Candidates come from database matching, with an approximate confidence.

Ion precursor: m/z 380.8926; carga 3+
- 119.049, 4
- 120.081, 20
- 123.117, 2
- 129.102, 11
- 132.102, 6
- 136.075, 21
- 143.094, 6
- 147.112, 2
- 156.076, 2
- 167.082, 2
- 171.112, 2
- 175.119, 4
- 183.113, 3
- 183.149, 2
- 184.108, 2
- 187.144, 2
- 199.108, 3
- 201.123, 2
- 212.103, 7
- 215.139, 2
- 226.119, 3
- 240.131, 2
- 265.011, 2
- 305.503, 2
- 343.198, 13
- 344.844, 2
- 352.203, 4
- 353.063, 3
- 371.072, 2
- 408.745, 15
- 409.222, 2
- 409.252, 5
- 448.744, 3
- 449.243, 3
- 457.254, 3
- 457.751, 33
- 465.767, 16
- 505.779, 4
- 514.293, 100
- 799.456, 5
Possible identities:
1) IPNPRFQRL | firm, 99%
Error: -0.3 ppm
Matched intensity: 59%
Bond coverage: 4 of 8
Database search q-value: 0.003
Taxon: Homo sapiens
Observed mass: 1139.656 Da
Order not fixed by the main ion series: P4-R8
Matched peaks: y8++ = 514.29 | imm(F) = 120.08 | y7++ = 465.77 | y6++ = 408.75 | y8+++ = 343.20 | internal-PN = 212.10 | y1 = 132.10 | y6-NH3 = 799.46 | y8-NH3++ = 505.78 | y7-NH3++ = 457.25 | internal-PN-CO = 184.11 | a2 = 183.15

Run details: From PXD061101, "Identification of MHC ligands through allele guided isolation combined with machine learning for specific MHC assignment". This sample is of Homo sapiens origin. The sample: strain: LP-1; material: cell line MHC class I immunopeptides; extract: sequential acetonitrile elution (mix). Digestion: none; peptides measured without protease treatment. Note that the data were acquired on Q Exactive with HCD fragmentation.